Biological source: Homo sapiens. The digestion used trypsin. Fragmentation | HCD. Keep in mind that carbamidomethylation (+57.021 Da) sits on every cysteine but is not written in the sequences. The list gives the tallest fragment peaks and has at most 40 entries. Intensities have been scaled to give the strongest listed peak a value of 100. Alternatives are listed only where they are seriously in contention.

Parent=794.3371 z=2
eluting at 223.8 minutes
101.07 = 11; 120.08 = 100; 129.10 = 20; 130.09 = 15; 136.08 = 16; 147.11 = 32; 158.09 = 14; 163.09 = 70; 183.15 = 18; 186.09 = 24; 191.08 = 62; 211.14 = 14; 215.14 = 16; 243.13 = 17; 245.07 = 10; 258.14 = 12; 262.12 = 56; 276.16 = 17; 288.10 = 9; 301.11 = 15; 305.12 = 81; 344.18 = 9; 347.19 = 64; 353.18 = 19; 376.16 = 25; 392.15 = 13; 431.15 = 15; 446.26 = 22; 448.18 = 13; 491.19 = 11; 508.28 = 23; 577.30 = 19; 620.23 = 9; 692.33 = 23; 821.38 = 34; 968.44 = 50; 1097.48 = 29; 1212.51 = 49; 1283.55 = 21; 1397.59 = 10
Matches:
#1 (+43.01)-FNADEFEDMVAEK, confident
Molecular formula: C68H98N16O26S
Monoisotopic mass: 1586.6559 Da
Bonds covered: 11 of 12
Protein: Large ribosomal subunit protein uL16 (RPL10, P27635)
Position in protein: 176-188
Species: Homo sapiens
Observed mass: 1586.660 Da
Peak annotations:
147.11 → y1 +K
276.16 → y2 +E
347.19 → y3 +A
446.26 → y4 +V
577.30 → y5 +M
692.33 → y6 +D
968.44 → y8 +FE
1097.48 → y9 +E
1212.51 → y10 +D
1283.55 → y11 +A
1397.59 → y12 +N
191.08 → b1 +(+43.01)-F
305.12 → b2 +N
376.16 → b3 +A
491.19 → b4 +D
620.23 → b5 +E
129.10 → y1-H2O
130.09 → y1-NH3
258.14 → y2-H2O
288.10 → b2-NH3
163.09 → a1
158.09 → internal-NA-CO
186.09 → internal-NA
301.11 → internal-NAD
392.15 → internal-DEF
120.08 → imm F